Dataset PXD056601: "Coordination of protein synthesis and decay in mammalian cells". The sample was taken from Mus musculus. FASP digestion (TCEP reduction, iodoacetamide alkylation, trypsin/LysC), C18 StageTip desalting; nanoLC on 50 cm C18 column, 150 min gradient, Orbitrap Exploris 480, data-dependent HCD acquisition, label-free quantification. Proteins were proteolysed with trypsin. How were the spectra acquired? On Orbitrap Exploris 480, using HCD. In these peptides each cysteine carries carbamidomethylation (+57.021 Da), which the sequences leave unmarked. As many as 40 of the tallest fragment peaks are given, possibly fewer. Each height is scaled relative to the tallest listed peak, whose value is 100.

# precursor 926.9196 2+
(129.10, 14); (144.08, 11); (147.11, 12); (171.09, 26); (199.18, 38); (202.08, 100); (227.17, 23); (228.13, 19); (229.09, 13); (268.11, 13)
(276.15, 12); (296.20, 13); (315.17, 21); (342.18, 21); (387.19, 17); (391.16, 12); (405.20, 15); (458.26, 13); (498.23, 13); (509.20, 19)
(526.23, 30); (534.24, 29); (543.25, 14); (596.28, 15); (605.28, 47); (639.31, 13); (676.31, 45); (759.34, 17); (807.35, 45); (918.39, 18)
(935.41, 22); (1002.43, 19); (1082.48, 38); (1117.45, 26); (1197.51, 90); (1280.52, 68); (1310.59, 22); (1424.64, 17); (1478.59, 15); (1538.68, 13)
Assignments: 129.10 (y1-H2O), 147.11 (y1), 202.08 (b2), 228.13 (int(NL)), 229.09 (int(NN)), 276.15 (y2), 315.17 (b3), 342.18 (int(NLN)), 387.19 (y3-H2O), 391.16 (int(DFQ)), 405.20 (y3), 526.23 (b5-NH3), 534.24 (y4), 543.25 (b5), 605.28 (y5), 639.31 (b6-NH3), 676.31 (y6), 807.35 (y7), 918.39 (y8-NH3), 935.41 (y8), 1082.48 (y9), 1197.51 (y10), 1310.59 (y11), 1424.64 (y12), 1538.68 (y13)
Interpretation: SNLNNIDFQMAAEEEK (prob. 99%)
Mods: none
Chemical formula: C77H121N21O30S
Monoisotopic mass: 1851.8309 Da
From protein: Adenylosuccinate lyase (Adsl, P54822)
Order taken from the database: S1-N2